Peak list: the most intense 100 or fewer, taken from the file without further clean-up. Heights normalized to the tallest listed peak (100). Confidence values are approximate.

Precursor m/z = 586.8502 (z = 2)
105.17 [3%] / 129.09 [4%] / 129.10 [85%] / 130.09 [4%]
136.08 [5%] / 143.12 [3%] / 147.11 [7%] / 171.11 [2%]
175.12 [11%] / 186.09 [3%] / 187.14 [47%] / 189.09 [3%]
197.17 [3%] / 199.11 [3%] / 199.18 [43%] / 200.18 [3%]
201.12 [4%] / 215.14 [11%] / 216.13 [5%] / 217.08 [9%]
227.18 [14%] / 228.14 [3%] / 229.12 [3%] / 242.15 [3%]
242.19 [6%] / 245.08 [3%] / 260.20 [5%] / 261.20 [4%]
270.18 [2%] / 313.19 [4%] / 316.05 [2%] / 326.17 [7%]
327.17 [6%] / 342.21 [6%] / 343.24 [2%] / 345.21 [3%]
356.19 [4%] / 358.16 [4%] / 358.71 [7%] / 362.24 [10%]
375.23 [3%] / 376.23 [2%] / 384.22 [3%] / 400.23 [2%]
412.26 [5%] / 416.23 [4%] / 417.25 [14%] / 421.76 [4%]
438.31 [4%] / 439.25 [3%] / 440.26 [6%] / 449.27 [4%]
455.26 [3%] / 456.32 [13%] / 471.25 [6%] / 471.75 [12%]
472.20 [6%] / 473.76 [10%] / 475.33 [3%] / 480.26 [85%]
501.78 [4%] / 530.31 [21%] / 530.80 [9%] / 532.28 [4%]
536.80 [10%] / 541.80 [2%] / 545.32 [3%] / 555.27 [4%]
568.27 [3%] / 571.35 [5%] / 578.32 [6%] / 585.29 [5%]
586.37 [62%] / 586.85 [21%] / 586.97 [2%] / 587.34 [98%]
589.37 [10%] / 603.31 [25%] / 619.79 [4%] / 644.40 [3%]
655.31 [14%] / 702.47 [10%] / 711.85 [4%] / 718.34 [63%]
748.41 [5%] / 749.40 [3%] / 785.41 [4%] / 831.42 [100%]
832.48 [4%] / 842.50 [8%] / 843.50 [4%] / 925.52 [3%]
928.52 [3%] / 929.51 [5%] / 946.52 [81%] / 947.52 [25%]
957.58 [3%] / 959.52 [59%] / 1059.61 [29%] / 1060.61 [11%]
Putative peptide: ILDELNISKK - very high
Modifications: none; Monoisotopic mass: 1171.6812 Da; Cleavages seen: 8 of 9; Protein: UDP-N-acetylglucosamine 2-epimerase homolog (MMP0357, Q6M0B4); Species: Methanococcus maripaludis; Measured neutral mass: 1171.686 Da
Peak identities:
y1-H2O	129.10
y1-NH3	130.09
y1	147.11
a2	199.18
a2 isotope	200.18
b2	227.18
b3	342.21
y3-NH3	345.21
int(LDE)	358.16
y3	362.24
b4	471.25
int(DELN)	472.20
y8(2+)	473.76
y4	475.33
y9(2+)	530.31
y9(2+) isotope	530.80
precursor(2+)	586.85
y5	589.37
y8-H2O	928.52
y8-NH3	929.51
y8	946.52
y8 isotope	947.52
y9	1059.61
y9 isotope	1060.61
Probably co-isolated: TLKLDADLER, charge 2, m/z 587.33; its peaks: y1 175.12, b2 215.14, b3 343.24, y3 417.25, b4 456.32, y4 532.28, b5 571.35, y5 603.31, y6 718.34, y7 831.42, y8 959.52

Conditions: Species listed for the study: Nitratidesulfovibrio vulgaris str. Hildenborough and Methanococcus maripaludis S2. Sample conditions: treatment: monoculture; material: whole cells; medium: CCMA medium, anaerobic, 37 °C; time: stationary phase. The digestion used trypsin. Instrument and fragmentation method: Orbitrap Exploris 480, HCD.